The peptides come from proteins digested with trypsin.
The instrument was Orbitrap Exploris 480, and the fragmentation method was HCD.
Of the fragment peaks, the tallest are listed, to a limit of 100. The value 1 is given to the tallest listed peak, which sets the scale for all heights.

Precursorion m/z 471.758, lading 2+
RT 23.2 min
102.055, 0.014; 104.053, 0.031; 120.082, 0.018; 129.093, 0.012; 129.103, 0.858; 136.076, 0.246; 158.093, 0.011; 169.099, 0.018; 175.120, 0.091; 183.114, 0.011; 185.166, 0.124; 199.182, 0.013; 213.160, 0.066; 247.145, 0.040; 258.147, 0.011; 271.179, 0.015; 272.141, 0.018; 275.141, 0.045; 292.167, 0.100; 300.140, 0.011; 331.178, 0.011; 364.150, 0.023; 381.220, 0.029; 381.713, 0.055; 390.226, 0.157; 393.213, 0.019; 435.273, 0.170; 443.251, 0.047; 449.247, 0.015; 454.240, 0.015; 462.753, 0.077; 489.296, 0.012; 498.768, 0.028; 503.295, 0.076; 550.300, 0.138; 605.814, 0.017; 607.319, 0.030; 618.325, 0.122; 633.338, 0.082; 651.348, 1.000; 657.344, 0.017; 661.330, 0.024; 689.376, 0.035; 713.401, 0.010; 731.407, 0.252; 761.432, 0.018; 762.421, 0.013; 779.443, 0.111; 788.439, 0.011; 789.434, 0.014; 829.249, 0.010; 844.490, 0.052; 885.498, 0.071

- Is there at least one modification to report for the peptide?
  Negative.

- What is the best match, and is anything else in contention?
  YKTDFLR (secure, 99%)

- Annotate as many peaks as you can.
  175.120 y1 +R, 435.273 y3 +FL, 550.300 y4 +D, 651.348 y5 +T, 779.443 y6 +K, 390.226 y6(2+), 292.167 b2 +YK, 393.213 b3 +T, 158.093 y1-NH3, 271.179 y2-NH3, 633.338 y5-H2O, 761.432 y6-H2O, 762.421 y6-NH3, 381.220 y6-H2O(2+), 381.713 y6-NH3(2+), 275.141 b2-NH3, 462.753 p-H2O(2+), 364.150 internal TDF, 120.082 Imm-F, 136.076 Imm-Y

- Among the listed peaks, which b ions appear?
  b2 and b3.